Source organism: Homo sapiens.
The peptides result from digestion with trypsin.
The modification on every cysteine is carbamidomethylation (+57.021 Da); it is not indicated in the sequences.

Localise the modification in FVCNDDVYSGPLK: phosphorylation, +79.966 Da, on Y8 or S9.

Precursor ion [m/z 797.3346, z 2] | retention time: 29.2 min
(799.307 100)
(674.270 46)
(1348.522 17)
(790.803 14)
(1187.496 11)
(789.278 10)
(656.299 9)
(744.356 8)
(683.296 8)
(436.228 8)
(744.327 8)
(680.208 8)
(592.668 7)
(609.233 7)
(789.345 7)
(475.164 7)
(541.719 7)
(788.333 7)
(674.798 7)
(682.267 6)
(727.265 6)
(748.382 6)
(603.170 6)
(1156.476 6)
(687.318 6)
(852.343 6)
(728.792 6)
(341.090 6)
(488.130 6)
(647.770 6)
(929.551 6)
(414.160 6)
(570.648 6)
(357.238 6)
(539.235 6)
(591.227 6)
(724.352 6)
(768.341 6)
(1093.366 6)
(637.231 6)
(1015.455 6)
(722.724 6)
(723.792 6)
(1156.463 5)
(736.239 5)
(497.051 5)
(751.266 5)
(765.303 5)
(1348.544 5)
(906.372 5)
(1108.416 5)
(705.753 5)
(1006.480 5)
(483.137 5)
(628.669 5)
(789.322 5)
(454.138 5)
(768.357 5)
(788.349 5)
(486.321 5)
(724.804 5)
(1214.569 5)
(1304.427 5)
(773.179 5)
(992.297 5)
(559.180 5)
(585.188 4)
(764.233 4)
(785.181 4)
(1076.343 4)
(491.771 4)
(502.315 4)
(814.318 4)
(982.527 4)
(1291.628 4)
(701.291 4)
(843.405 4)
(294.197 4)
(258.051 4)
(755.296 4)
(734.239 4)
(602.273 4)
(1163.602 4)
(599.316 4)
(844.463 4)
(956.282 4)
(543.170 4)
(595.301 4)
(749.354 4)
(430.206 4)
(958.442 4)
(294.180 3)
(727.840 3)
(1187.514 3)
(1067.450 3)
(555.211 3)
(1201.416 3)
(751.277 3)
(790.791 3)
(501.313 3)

Judged by y5 at 501.313 and b8 at 1093.366, the fit is to Y8 and not to S9. The position is Y8, as in FVCNDDVY[+79.9663]SGPLK.

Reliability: confident, 98%
Labelled peaks:
y11²⁺	674.270
y10	1187.496
y6	744.327
precursor-H2O²⁺	788.333
b8	1093.366
y12²⁺	723.792
b6	751.266
b8-NH3	1076.343
y7	843.405
b6-NH3	734.239
y8	958.442
y5	501.313